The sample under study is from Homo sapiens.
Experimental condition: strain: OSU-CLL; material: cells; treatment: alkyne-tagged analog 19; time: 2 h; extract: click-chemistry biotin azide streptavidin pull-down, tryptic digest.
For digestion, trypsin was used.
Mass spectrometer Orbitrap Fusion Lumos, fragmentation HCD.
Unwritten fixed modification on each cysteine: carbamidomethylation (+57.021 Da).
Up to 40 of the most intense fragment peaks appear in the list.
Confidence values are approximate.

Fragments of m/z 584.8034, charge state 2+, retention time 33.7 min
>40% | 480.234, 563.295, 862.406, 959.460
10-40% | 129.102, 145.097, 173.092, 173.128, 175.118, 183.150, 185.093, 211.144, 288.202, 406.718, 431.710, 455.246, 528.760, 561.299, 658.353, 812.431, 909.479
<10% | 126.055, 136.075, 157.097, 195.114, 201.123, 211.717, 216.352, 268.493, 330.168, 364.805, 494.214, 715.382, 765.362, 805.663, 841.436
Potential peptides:
* TASPPGPPPYGK	99%
Modified residues: none
Monoisotopic mass: 1167.5924 Da
Error: -0.2 ppm
Cleavages seen: 6 of 11
Protein's organism: Homo sapiens
Precursor neutral mass: 1167.592 Da
Order not shown by the fragments: T1-A2, P8-K12
Peak labels: y5 (561.299) | y6 (658.353) | y7 (715.382) | y8 (812.431) | y8++ (406.718) | y9 (909.479) | y9++ (455.246) | b2 (173.092) | y1-H2O (129.102) | a2 (145.097) | imm Y (136.075)